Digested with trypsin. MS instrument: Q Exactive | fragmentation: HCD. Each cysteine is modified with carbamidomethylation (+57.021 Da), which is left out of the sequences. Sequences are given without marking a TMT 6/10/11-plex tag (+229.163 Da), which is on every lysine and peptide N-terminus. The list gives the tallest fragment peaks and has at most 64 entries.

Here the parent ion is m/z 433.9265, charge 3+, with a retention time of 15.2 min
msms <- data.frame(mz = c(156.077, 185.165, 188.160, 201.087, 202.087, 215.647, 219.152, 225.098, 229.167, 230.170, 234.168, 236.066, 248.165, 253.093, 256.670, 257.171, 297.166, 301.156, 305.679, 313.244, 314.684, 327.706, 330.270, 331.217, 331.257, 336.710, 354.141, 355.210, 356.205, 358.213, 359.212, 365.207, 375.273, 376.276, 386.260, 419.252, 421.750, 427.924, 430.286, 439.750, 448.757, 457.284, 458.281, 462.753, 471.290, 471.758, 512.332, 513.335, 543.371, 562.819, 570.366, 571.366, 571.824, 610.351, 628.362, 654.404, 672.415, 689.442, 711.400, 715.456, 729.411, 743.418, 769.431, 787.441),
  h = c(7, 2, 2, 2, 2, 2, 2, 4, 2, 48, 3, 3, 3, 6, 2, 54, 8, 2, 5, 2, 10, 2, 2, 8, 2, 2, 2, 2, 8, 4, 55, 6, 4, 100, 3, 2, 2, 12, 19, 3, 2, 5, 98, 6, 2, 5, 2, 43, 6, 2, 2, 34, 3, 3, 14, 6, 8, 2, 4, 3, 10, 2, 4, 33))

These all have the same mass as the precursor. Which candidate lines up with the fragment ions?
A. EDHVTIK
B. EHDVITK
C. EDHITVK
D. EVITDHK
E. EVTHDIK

(D)

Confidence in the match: 99%
Ion assignments:
225.10: internal DH-CO
230.17: intact tag
253.09: internal DH
257.17: y2++
305.68: y3-H2O++
314.68: y3++
331.22: a1
354.14: internal TDH
356.21: y4-H2O++
359.21: b1
365.21: y4++
376.28: y1
421.75: y5++
427.92: prec-H2O+++
430.29: a2
458.28: b2
462.75: b6++
513.34: y2
543.37: a3
571.37: b3
610.35: y3-H2O
628.36: y3
654.40: b4-H2O
672.42: b4
711.40: y4-H2O
729.41: y4
769.43: b5-H2O
787.44: b5